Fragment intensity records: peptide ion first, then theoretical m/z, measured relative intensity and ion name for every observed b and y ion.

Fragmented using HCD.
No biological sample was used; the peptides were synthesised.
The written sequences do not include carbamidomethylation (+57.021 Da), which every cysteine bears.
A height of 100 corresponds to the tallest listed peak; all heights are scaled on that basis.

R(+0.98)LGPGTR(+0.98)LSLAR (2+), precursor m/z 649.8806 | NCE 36
175.119, 46.0 "y1";
246.156, 13.0 "y2";
271.176, 16.0 "b2";
328.198, 7.0 "b3";
359.240, 18.0 "y3";
446.272, 62.0 "y4";
486.285, 36.0 "y9++";
514.796, 18.0 "y10++";
559.356, 100.0 "y5";
716.441, 31.0 "y6";
817.489, 17.0 "y7";
874.510, 37.0 "y8";
971.563, 43.0 "y9";
1028.585, 85.0 "y10";
1141.669, 7.0 "y11"

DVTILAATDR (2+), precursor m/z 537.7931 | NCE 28
215.103, 90.0 "b2";
290.146, 23.0 "y2";
316.150, 100.0 "b3";
429.234, 30.0 "b4";
462.231, 51.0 "y4";
533.268, 19.0 "y5";
542.318, 18.0 "b5";
646.352, 57.0 "y6"

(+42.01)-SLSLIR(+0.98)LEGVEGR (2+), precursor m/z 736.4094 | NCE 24
175.119, 4.0 "y1";
232.140, 34.0 "y2";
243.134, 4.0 "b2";
330.166, 26.0 "b3";
361.183, 46.0 "y3";
443.250, 87.0 "b4";
460.251, 19.0 "y4";
515.288, 14.0 "y9++";
517.273, 100.0 "y5";
556.334, 83.0 "b5";
571.830, 6.0 "y10++";
615.346, 5.0 "y11++";
646.315, 73.0 "y6";
671.888, 4.0 "y12++";
713.419, 4.0 "b6";
759.400, 86.0 "y7";
826.503, 20.0 "b7";
916.485, 80.0 "y8";
955.546, 5.0 "b8";
1029.569, 55.0 "y9";
1142.653, 6.0 "y10";
1229.685, 6.0 "y11"

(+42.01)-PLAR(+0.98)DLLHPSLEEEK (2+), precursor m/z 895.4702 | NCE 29
147.113, 7.0 "y1";
253.155, 60.0 "b2";
276.155, 15.0 "y2";
324.192, 50.0 "b3";
484.738, 5.0 "y8++";
596.304, 21.0 "b5";
655.335, 6.0 "y11++";
709.388, 10.0 "b6";
733.878, 7.0 "y12++";
734.357, 8.0 "y6";
769.396, 7.0 "y13++";
831.409, 100.0 "y7";
959.531, 21.0 "b8";
968.468, 52.0 "y8";
1081.552, 21.0 "y9";
1194.636, 9.0 "y10";
1309.663, 58.0 "y11"

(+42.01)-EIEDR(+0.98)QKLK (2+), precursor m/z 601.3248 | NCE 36
147.113, 96.0 "y1";
260.197, 57.0 "y2";
285.145, 74.0 "b2";
388.292, 58.0 "y3";
394.735, 4.0 "y6++";
414.187, 6.0 "b3";
459.256, 7.0 "y7++";
515.798, 22.0 "y8++";
516.350, 100.0 "y4";
673.436, 6.0 "y5";
788.462, 57.0 "y6";
917.505, 71.0 "y7";
1030.589, 15.0 "y8"

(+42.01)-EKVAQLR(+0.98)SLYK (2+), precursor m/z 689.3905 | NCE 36
147.113, 37.0 "y1";
300.155, 19.0 "b2";
310.176, 44.0 "y2";
399.224, 47.0 "b3";
423.260, 6.0 "y3";
470.261, 17.0 "b4";
478.264, 4.0 "b8++";
510.292, 100.0 "y4";
667.377, 12.0 "y5";
780.461, 12.0 "y6";
908.520, 10.0 "y7";
979.557, 38.0 "y8";
1078.625, 19.0 "y9"

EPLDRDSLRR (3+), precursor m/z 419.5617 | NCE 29
175.119, 17.0 "y1";
222.656, 2.0 "y3++";
266.172, 100.0 "y4++";
323.685, 6.0 "y5++";
331.220, 1.0 "y2";
401.736, 9.0 "y6++";
459.249, 4.0 "y7++";
515.791, 7.0 "y8++";
531.336, 1.0 "y4";
541.783, 15.0 "b9++";
564.318, 8.0 "y9++";
611.315, 7.0 "b5";
726.342, 9.0 "b6"

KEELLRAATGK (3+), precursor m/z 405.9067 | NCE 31
147.113, 46.4 "y1";
204.134, 51.8 "y2";
258.145, 5.4 "b2";
302.182, 3.6 "y6++";
305.182, 23.2 "y3";
358.724, 8.9 "y7++";
376.219, 7.1 "y4";
385.232, 3.6 "b6++";
387.187, 1.8 "b3";
415.266, 28.6 "y8++";
420.751, 3.6 "b7++";
447.256, 10.7 "y5";
456.269, 5.4 "b8++";
479.788, 50.0 "y9++";
500.271, 3.6 "b4";
506.793, 3.6 "b9++";
535.304, 51.8 "b10++";
544.309, 100.0 "y10++";
603.357, 7.1 "y6";
716.441, 14.3 "y7";
829.525, 14.3 "y8"

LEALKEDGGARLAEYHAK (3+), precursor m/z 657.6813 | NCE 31
147.113, 16.0 "y1";
218.150, 37.0 "y2";
243.134, 72.0 "b2";
314.171, 74.0 "b3";
355.209, 13.0 "y3";
427.255, 8.0 "b4";
518.272, 17.0 "y4";
570.804, 4.0 "b11++";
586.812, 60.0 "y11++";
644.326, 25.0 "y12++";
708.847, 75.0 "y13++";
718.352, 7.0 "y6";
727.386, 25.0 "b14++";
772.894, 100.0 "y14++";
799.420, 15.0 "b7";
808.918, 41.0 "b15++";
829.436, 46.0 "y15++";
831.436, 4.0 "y7";
856.441, 15.0 "b8";
864.955, 96.0 "y16++";
877.447, 21.0 "b16++";
912.966, 9.0 "b17++";
913.463, 7.0 "b9";
929.476, 22.0 "y17++"

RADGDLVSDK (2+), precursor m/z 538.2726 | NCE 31
147.113, 64.0 "y1";
228.146, 5.0 "b2";
262.140, 53.0 "y2";
314.656, 3.0 "b6++";
343.172, 41.0 "b3";
349.172, 100.0 "y3";
364.190, 4.0 "b7++";
407.706, 5.0 "b8++";
448.240, 13.0 "y4";
515.221, 85.0 "b5";
561.324, 32.0 "y5";
628.305, 88.0 "b6";
727.373, 86.0 "b7";
733.373, 16.0 "y7";
814.405, 33.0 "b8";
848.400, 5.0 "y8";
919.437, 5.0 "y9";
929.432, 68.0 "b9"

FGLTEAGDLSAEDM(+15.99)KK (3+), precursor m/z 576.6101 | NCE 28
147.113, 5.0 "y1";
205.097, 32.0 "b2";
318.181, 8.0 "b3";
369.179, 2.0 "y6++";
412.695, 7.0 "y7++";
422.243, 7.0 "y3";
469.237, 7.0 "y8++";
537.270, 6.0 "y4";
548.271, 3.0 "b5";
555.261, 17.0 "y10++";
590.779, 38.0 "y11++";
619.309, 2.0 "b6";
655.301, 43.0 "y12++";
666.313, 10.0 "y5";
705.824, 100.0 "y13++";
737.350, 16.0 "y6";
762.367, 30.0 "y14++";
790.877, 56.0 "y15++";
791.357, 27.0 "b8";
824.382, 31.0 "y7";
937.466, 11.0 "y8";
1052.493, 3.0 "y9";
1109.514, 15.0 "y10";
1180.551, 14.0 "y11";
1309.594, 3.0 "y12"

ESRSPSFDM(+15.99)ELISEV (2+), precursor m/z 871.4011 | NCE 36
118.086, 10.0 "y1";
217.082, 100.0 "b2";
247.129, 12.0 "y2";
334.161, 15.0 "y3";
373.183, 18.0 "b3";
453.701, 19.0 "b8++";
460.215, 18.0 "b4";
527.219, 42.0 "b9++";
591.740, 49.0 "b10++";
644.300, 16.0 "b6";
648.282, 10.0 "b11++";
763.364, 14.0 "y13++";
791.368, 28.0 "b7";
906.395, 76.0 "b8";
1053.431, 24.0 "b9";
1182.473, 98.0 "b10";
1295.557, 50.0 "b11";
1408.641, 15.0 "b12"

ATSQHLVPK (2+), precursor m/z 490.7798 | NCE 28
147.113, 14.0 "y1";
173.092, 12.0 "b2";
244.166, 100.0 "y2";
343.234, 9.0 "y3";
404.737, 20.0 "y7++";
455.261, 17.0 "y8++";
456.318, 5.0 "y4";
525.242, 9.0 "b5";
593.377, 12.0 "y5";
638.326, 32.0 "b6";
721.436, 5.0 "y6";
737.394, 48.0 "b7";
808.468, 22.0 "y7";
909.515, 2.0 "y8"

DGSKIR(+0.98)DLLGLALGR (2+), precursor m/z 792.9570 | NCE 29
175.119, 5.0 "y1";
232.140, 16.0 "y2";
345.224, 16.0 "y3";
388.183, 31.0 "b4";
416.262, 24.0 "y4";
501.267, 62.0 "b5";
529.346, 5.0 "y5";
586.367, 57.0 "y6";
658.352, 5.0 "b6";
663.417, 12.0 "y12++";
699.451, 24.0 "y7";
706.933, 12.0 "y13++";
735.444, 33.0 "y14++";
773.379, 11.0 "b7";
812.535, 38.0 "y8";
927.562, 100.0 "y9";
999.547, 6.0 "b9";
1084.647, 51.0 "y10";
1197.731, 31.0 "y11";
1240.690, 4.0 "b12"